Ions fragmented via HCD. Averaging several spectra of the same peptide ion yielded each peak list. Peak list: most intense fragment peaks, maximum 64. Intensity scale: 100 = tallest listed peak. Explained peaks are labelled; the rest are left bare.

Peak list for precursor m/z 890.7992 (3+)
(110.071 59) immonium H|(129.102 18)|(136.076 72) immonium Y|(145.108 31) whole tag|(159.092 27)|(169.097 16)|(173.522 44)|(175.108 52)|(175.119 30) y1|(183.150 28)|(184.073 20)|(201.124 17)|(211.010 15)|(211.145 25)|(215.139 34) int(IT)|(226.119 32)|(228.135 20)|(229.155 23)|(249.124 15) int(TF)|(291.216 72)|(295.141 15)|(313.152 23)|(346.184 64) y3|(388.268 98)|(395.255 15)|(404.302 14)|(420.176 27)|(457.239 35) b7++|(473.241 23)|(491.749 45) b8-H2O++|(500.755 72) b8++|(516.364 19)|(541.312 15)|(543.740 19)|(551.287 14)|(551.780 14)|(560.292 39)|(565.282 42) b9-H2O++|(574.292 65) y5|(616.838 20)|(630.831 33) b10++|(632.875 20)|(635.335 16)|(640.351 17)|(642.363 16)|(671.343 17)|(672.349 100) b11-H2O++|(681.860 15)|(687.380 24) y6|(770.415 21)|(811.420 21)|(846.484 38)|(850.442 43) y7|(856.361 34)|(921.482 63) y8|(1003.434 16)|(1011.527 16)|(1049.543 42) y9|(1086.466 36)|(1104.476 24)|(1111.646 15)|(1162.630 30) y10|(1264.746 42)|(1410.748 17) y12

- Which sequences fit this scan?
  (itraq4)-GVM(ox)ITHNSFITFLQAYLIDGNR (99%)

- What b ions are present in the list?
  b7, b8 and b10.

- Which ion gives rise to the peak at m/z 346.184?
  m/z 346.184 is labelled y3, which refers to the last 3 residues (GNR), charge 1+.

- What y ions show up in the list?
  y1, y3, y5, y6, y7, y8, y9, y10 and y12.